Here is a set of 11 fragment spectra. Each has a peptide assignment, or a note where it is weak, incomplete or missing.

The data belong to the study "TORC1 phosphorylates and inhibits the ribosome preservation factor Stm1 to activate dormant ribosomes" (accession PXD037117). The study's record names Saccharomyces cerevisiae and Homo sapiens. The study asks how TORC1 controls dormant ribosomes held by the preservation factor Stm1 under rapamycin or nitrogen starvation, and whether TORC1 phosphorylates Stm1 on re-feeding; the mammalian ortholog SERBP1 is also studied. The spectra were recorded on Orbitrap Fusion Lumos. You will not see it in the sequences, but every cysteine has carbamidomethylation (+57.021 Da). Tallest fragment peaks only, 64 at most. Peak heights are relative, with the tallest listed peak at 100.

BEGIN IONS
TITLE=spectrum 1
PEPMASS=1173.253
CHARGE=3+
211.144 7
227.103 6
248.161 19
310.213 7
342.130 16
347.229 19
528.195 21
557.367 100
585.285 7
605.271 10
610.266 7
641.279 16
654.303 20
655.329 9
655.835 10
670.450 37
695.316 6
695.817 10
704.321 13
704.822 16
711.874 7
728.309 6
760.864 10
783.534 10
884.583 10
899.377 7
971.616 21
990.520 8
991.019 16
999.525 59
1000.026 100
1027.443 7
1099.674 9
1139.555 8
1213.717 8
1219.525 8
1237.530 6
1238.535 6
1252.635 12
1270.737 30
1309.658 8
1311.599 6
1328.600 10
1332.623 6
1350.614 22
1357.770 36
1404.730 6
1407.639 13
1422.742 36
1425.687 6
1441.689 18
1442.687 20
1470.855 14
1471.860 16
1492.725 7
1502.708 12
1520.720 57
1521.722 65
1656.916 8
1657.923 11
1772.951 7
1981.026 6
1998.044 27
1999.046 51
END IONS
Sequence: TSHKMS[Phospho]PTSSIIGIPEDGELSGNQSTILPIVTK
Confidence in the match: moderate
Runners-up: TSHKMSPTS[Phospho]SIIGIPEDGELSGNQSTILPIVTK [very low]
Same sequence; the site is what is uncertain.
Peak labels (first sequence): 1000.026 = y19++ 13C, 557.367 = y5, 1521.722 = b14 13C, 999.525 = y19++, 1520.720 = b14, 1999.046 = y19 13C, 670.450 = y6, 1357.770 = y13, 1422.742 = b14-H3PO4, 1270.737 = y12, 1998.044 = y19, 1350.614 = b12, 528.195 = int PEDGE, 971.616 = y9, 654.303 = b6-H3PO4, 248.161 = y2, 347.229 = y3, 1471.860 = y14 13C, 641.279 = int PEDGEL, 342.130 = int PED, 704.822 = b13++ 13C, 991.019 = y19-NH3++, 1470.855 = y14, 704.321 = b13++, 1407.639 = b13, 1502.708 = b14-H2O, 1252.635 = b12-H3PO4, 1657.923 = y16 13C, 884.583 = y8, 760.864 = b14++, 655.835 = b13-H3PO4++ 13C, 783.534 = y7, 695.817 = b13-H2O++ 13C, 1099.674 = y10, 655.329 = b13-H3PO4++, 990.520 = y19-H2O++, 1219.525 = b11-H2O, 1213.717 = y11, 1656.916 = y16, 1309.658 = b13-H3PO4, 1139.555 = b11-H3PO4, 1492.725 = a14, 310.213 = int PIV, 211.144 = int IP, 585.285 = b5, 711.874 = b14-H3PO4++, 610.266 = b11-H2O++, 1238.535 = b11 13C, 695.316 = b13-H2O++, 1981.026 = y19-NH3, 227.103 = int PE, 1237.530 = b11

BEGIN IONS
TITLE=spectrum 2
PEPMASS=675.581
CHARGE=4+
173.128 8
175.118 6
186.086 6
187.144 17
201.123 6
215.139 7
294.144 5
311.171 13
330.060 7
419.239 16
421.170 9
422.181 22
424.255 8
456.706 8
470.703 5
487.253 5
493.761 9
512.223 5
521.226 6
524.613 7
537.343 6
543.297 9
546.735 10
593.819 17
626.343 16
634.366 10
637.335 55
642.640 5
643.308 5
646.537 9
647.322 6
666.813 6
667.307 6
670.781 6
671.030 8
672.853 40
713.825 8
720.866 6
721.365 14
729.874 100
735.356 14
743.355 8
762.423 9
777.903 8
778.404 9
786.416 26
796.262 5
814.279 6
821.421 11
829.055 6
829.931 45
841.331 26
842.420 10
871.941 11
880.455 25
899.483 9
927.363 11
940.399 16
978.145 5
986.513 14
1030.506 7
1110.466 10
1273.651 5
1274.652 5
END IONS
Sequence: TLKS[Phospho]DTDVTSLNASTVSHQSKPFR
Confidence in the match: moderate
Runners-up: TLKSDT[Phospho]DVTSLNASTVSHQSKPFR [very low]; T[Phospho]LKSDTDVTSLNASTVSHQSKPFR [very low]
Same sequence; the site is what is uncertain.
Peak labels (first sequence): 729.874 = y13++, 637.335 = y11++, 829.931 = y15++, 672.853 = y12++, 841.331 = b7, 786.416 = y14++, 880.455 = y16++, 593.819 = y10++, 187.144 = a2, 940.399 = b8, 419.239 = y3, 986.513 = y8, 721.365 = y13-NH3++, 821.421 = y15-NH3++, 871.941 = y16-NH3++, 1110.466 = b10-H2O, 634.366 = y5, 493.761 = y8++, 543.297 = y9++, 421.170 = b7++, 899.483 = y7, 778.404 = y14-NH3++ 13C, 762.423 = y6, 713.825 = b13++, 743.355 = b7-H3PO4, 777.903 = y14-NH3++, 173.128 = int VT-CO, 524.613 = y14+++, 215.139 = b2, 1030.506 = b10-H3PO4, 521.226 = b9++, 720.866 = y13-H2O++, 175.118 = y1, 186.086 = int NA, 829.055 = y22+++, 201.123 = int VT, 1274.652 = y11 13C, 512.223 = b9-H2O++, 470.703 = b8++, 1273.651 = y11

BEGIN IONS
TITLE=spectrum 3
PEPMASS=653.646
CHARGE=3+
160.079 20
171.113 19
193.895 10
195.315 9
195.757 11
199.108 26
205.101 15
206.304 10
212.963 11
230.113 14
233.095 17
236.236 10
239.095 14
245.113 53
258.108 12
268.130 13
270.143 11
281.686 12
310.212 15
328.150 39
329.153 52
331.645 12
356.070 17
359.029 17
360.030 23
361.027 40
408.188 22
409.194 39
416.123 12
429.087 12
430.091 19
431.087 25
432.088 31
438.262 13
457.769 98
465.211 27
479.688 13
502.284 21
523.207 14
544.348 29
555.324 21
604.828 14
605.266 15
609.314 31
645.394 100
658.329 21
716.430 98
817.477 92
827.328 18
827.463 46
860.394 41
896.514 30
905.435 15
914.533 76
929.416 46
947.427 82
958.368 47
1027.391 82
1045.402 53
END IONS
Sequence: MTLRSS[Phospho]SDSPTATANLVK
Confidence in the match: low
Runners-up: MTLRS[Phospho]SSDSPTATANLVK [low]; MTLRSSS[Phospho]DSPTATANLVK [very low]
Same sequence; the site is what is uncertain.
Peak labels (first sequence): 645.394 = y6, 457.769 = y9++, 716.430 = y7, 817.477 = y8, 1027.391 = b9-H2O, 947.427 = b9-H3PO4, 914.533 = y9, 1045.402 = b9, 958.368 = b8, 860.394 = b8-H3PO4, 896.514 = y9-H2O, 544.348 = y5, 199.108 = int PT, 658.329 = b6-H3PO4, 502.284 = b4, 171.113 = int PT-CO, 233.095 = b2, 205.101 = a2, 905.435 = y17-H2O++, 523.207 = b9++, 479.688 = b8++, 270.143 = int PTA

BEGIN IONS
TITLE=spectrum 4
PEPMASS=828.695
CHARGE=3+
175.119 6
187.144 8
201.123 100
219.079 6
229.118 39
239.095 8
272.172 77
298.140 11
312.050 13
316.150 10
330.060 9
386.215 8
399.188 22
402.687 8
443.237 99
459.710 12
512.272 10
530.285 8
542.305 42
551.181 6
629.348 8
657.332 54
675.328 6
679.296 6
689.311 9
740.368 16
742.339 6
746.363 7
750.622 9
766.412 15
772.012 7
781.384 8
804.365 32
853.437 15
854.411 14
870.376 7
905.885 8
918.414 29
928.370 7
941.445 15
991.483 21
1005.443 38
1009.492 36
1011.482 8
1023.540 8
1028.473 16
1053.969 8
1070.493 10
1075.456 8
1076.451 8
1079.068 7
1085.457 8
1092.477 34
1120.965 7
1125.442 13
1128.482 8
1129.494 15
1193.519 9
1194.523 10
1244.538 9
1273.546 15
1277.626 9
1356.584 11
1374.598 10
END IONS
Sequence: DLSTLVHSSS[Phospho]PSTSSNM[Oxidation]DVGNPR
Confidence in the match: moderate
Runners-up: DLSTLVHSS[Phospho]SPSTSSNM[Oxidation]DVGNPR [very low]
Same sequence; the site is what is uncertain.
Peak labels (first sequence): 201.123 = a2, 443.237 = y4, 272.172 = y2, 657.332 = y6, 542.305 = y5, 229.118 = b2, 1005.443 = y9, 1009.492 = b10-H3PO4, 1092.477 = y10, 804.365 = y7, 918.414 = y8, 399.188 = b4-H2O, 1028.473 = y10-CH4SO, 740.368 = y7-CH4SO, 1273.546 = b12-H2O, 766.412 = b7, 853.437 = b8, 941.445 = y9-CH4SO, 854.411 = y8-CH4SO, 459.710 = y8++, 298.140 = b3-H2O, 1194.523 = y11 13C, 316.150 = b3, 512.272 = b5-H2O, 1374.598 = b13-H2O, 1193.519 = y11, 689.311 = y13++, 1128.482 = y21++, 386.215 = y3, 402.687 = y7++, 1076.451 = y20-NH3++, 530.285 = b5, 629.348 = b6, 1075.456 = y10-NH3, 928.370 = y17++, 175.119 = y1

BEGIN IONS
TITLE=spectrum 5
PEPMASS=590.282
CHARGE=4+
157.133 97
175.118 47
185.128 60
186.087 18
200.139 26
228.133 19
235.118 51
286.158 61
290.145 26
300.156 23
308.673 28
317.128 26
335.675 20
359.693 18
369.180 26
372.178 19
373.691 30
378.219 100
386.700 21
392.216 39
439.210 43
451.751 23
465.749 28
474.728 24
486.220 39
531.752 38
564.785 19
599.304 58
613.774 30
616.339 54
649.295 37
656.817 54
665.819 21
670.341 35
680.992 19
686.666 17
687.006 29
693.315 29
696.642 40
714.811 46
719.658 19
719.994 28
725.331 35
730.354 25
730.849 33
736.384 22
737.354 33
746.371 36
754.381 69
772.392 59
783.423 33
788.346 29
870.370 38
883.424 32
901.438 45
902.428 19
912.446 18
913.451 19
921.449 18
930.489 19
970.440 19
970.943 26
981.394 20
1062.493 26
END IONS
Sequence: LAPHHNIFMANLESS[Phospho]PTKDR
Confidence in the match: high
Runners-up: LAPHHNIFMANLES[Phospho]SPTKDR [very low]
Same sequence; the site is what is uncertain.
Peak labels (first sequence): 157.133 = a2, 185.128 = b2, 772.392 = y7-H3PO4, 599.304 = int PHHNI, 616.339 = y5, 235.118 = int PH, 175.118 = y1, 714.811 = y12++, 901.438 = y8-H3PO4, 486.220 = int PHHN, 392.216 = b7++, 870.370 = y7, 649.295 = y11++, 746.371 = int PHHNIF, 670.341 = b6, 725.331 = y18+++, 783.423 = b7, 613.774 = y10++, 788.346 = y13++, 308.673 = y5++, 465.749 = b8++, 290.145 = y2, 200.139 = int NI-CO, 317.128 = int MAN, 970.943 = b17++, 386.700 = y7-H3PO4++, 665.819 = y12-H3PO4++, 335.675 = b6++, 981.394 = y8-H2O, 372.178 = int PHH, 970.440 = y16++, 930.489 = b8, 564.785 = y10-H3PO4++, 228.133 = int NI, 902.428 = y8-H3PO4 13C, 921.449 = y16-H3PO4++, 186.087 = int AN

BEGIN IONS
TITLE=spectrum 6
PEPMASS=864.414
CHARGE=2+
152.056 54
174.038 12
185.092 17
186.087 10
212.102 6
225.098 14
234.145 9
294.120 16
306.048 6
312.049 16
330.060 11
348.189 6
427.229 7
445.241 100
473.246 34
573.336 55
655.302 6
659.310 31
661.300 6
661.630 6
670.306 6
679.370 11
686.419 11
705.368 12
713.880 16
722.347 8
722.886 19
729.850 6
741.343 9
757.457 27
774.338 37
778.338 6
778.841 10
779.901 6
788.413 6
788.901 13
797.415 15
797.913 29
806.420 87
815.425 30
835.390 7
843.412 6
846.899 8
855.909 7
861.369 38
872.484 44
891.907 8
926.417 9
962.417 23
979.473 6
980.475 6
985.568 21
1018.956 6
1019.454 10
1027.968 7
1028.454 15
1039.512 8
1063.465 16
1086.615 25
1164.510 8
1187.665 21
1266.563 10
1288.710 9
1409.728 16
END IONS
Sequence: ANSS[Phospho]TTTLDAIKPNSK
Confidence in the match: moderate
Runners-up: ANS[Phospho]STTTLDAIKPNSK [very low]
Same sequence; the site is what is uncertain.
Peak labels (first sequence): 445.241 = y4, 573.336 = y5, 872.484 = y8, 815.425 = prec-H3PO4++, 757.457 = y7, 1086.615 = y10, 1187.665 = y11, 985.568 = y9, 722.886 = y14-H3PO4++, 686.419 = y6, 679.370 = y13-H3PO4++, 186.087 = b2, 1266.563 = b12-NH3, 234.145 = y2, 1288.710 = y12, 855.909 = prec-NH3++, 427.229 = y4-H2O, 779.901 = y15-H3PO4++, 348.189 = y3

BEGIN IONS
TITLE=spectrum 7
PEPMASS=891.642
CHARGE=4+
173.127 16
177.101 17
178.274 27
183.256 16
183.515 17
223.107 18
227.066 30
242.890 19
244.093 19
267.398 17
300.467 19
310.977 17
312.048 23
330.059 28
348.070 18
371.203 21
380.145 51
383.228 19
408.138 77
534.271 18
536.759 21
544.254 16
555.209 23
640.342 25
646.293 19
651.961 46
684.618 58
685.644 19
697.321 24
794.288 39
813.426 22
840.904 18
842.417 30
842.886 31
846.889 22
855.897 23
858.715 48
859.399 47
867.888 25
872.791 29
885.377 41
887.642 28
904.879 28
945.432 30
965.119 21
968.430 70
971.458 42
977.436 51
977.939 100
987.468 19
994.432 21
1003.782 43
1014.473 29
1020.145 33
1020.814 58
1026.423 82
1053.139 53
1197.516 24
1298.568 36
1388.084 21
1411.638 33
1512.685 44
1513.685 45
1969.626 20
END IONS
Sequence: no reliable match

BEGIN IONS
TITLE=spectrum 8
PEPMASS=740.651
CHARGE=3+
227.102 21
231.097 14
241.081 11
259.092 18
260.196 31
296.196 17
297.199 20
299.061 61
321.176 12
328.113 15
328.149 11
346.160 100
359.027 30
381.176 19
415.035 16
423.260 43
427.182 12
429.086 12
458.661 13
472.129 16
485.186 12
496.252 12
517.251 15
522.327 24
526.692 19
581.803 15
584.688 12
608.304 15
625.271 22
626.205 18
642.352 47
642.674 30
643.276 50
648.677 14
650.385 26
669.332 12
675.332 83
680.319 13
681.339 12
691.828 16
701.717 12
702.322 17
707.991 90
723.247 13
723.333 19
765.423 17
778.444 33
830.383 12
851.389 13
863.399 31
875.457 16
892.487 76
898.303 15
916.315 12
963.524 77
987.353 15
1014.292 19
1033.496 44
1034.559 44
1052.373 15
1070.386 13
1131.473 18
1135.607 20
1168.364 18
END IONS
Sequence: EESVGS[Phospho]DDDATAANQQVYLK
Confidence in the match: high
Runners-up: EES[Phospho]VGSDDDATAANQQVYLK [very low]
Same sequence; the site is what is uncertain.
Peak labels (first sequence): 707.991 = prec-H3PO4+++, 963.524 = y8, 892.487 = y7, 1034.559 = y9, 423.260 = y3, 778.444 = y6, 260.196 = y2, 650.385 = y5, 522.327 = y4, 1135.607 = y10, 1014.292 = b9, 1168.364 = b11-H2O, 259.092 = b2, 875.457 = y7-NH3, 328.113 = b3-H2O, 987.353 = b10-H3PO4, 231.097 = a2, 427.182 = b4-H2O, 916.315 = b9-H3PO4, 241.081 = b2-H2O

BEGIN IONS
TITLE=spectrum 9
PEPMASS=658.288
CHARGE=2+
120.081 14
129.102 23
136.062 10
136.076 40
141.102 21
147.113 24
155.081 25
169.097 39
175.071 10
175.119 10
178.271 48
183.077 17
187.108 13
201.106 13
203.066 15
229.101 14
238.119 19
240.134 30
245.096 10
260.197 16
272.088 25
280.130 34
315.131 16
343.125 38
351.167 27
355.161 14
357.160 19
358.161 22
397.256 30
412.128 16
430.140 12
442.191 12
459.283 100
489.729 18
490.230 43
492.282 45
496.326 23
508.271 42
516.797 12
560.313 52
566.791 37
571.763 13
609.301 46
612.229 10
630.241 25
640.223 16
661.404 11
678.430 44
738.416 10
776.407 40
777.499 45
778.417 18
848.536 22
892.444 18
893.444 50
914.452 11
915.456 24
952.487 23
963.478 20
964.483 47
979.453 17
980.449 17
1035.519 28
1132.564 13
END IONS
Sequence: SDS[Phospho]AVS[Phospho]IVHLK
Confidence in the match: very high
Peak labels: 609.301 = prec-H3PO4++, 777.499 = y7-H3PO4, 678.430 = y6-H3PO4, 508.271 = y9-H3PO4++, 776.407 = y6, 343.125 = b4-H3PO4, 397.256 = y3, 272.088 = b3-H3PO4, 147.113 = y1, 496.326 = y4, 129.102 = y1-H2O, 848.536 = y8-H3PO4, 260.197 = y2, 203.066 = b2, 442.191 = b5-H3PO4, 175.071 = a2

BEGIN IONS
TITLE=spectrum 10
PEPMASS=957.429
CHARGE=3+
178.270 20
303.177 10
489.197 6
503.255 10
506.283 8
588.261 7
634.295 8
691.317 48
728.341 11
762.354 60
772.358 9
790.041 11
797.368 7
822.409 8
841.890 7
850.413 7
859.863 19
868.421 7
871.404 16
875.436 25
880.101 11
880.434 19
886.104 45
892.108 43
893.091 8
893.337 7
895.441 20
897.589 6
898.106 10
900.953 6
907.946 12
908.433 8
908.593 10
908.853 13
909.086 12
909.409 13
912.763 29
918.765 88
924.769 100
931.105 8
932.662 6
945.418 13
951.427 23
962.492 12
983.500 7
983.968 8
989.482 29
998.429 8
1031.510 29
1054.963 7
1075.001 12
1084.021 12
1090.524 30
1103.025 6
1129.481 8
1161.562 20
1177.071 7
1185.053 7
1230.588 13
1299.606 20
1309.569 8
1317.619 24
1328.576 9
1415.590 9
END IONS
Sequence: SGTSSSVSLRS[Phospho]PTKSS[Phospho]ATNLAGMAEGAR
Confidence in the match: high
Runners-up: SGTSSSVSLRS[Phospho]PTKS[Phospho]SATNLAGMAEGAR [very low]
Same sequence; the site is what is uncertain.
Peak labels (first sequence): 924.769 = prec-H3PO4+++, 762.354 = y8, 691.317 = y7, 1090.524 = y11, 989.482 = y10, 1031.510 = b11-H3PO4, 875.436 = y9, 1317.619 = y14-H3PO4, 951.427 = prec-H2O+++, 1299.606 = b27-H3PO4++, 1161.562 = y12, 871.404 = y17++, 909.409 = y26+++, 1230.588 = y13-H3PO4, 962.492 = b10, 1084.021 = y21-H3PO4++, 728.341 = b14++, 303.177 = y3, 503.255 = y5, 1415.590 = y14, 772.358 = y15++, 1328.576 = y13, 634.295 = y6, 822.409 = y17-H3PO4++, 983.968 = y19-H3PO4++, 998.429 = b19++, 1309.569 = b13-H2O, 1129.481 = b11, 841.890 = b17-H3PO4++, 588.261 = b7-H2O, 1054.963 = b20++, 1177.071 = y23-H3PO4++, 489.197 = b6-H2O

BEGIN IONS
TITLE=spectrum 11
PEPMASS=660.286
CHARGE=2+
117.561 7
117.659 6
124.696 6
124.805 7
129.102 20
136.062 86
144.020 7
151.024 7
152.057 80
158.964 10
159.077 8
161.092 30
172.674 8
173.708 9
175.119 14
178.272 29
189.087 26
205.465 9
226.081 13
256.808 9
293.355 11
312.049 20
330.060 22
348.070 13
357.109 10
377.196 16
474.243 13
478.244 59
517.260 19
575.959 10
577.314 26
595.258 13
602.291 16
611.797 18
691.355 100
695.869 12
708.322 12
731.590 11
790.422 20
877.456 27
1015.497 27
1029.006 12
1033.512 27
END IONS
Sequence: TSSS[Phospho]SVNVTAMR
Confidence in the match: low
Runners-up: TSS[Phospho]SSVNVTAMR [low]
Same sequence; the site is what is uncertain.
Peak labels (first sequence): 691.355 = y6, 478.244 = y4, 161.092 = a2, 877.456 = y8, 1033.512 = y10-H3PO4, 577.314 = y5, 189.087 = b2, 790.422 = y7, 517.260 = y10-H3PO4++, 377.196 = y3, 175.119 = y1